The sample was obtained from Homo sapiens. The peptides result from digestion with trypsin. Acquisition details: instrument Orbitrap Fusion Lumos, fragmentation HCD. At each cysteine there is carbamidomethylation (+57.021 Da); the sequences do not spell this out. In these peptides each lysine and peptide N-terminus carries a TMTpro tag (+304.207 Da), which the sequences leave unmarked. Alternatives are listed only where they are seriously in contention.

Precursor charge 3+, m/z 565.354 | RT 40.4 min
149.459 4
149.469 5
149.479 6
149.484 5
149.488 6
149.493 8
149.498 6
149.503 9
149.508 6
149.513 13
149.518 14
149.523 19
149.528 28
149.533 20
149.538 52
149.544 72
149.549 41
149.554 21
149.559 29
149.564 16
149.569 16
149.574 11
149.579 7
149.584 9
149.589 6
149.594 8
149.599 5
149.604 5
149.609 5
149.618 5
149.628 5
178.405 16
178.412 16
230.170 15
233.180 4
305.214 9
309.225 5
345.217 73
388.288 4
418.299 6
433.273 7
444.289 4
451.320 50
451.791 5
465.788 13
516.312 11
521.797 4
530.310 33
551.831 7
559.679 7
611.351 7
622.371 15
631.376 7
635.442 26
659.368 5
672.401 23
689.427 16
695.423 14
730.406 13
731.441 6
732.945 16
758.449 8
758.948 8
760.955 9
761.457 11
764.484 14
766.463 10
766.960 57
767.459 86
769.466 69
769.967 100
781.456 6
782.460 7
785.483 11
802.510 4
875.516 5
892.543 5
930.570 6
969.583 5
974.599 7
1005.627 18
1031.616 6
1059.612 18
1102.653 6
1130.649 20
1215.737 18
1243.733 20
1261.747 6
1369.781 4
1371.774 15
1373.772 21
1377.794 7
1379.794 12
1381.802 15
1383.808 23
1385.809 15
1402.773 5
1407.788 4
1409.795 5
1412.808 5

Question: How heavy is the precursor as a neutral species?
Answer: A neutral mass of 1693.040 Da follows from (m/z − 1.00728) × 3.

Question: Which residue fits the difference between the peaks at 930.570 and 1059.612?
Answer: Observed difference: 129.042. Matching residue: glutamate (E). Residue mass: 129.043.

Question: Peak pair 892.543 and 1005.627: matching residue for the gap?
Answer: With a residue mass of 113.084, leucine or isoleucine (L/I) matches the gap of 113.084.

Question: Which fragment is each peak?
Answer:
m/z 451.320: y1 +K
m/z 635.442: y3 +AL
m/z 764.484: y4 +E
m/z 892.543: y5 +Q
m/z 1005.627: y6 +I
m/z 689.427: b3 +RLD
m/z 345.217: b3 2+
m/z 802.510: b4 +I
m/z 930.570: b5 +Q
m/z 465.788: b5 2+
m/z 1059.612: b6 +E
m/z 530.310: b6 2+
m/z 1130.649: b7 +A
m/z 1243.733: b8 +L
m/z 622.371: b8 2+
m/z 875.516: y5-NH3
m/z 1102.653: y7-H2O
m/z 1215.737: y8-H2O
m/z 672.401: b3-NH3
m/z 785.483: b4-NH3
m/z 521.797: b6-NH3 2+
m/z 1031.616: a6
m/z 559.679: precursor-NH3 3+
m/z 305.214: intact tag

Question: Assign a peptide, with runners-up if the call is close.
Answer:
1) RLDIQEALK (prob. 99%)

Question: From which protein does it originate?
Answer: SWI/SNF-related matrix-associated actin-dependent regulator of chromatin subfamily D member 1 (SMARCD1, Q96GM5), residues 165 to 173.

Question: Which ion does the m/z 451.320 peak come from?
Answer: The signal at m/z 451.320 corresponds to y1, namely the last residue (K), charge 1+.

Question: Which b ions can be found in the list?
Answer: b3, b4, b5, b6, b7 and b8.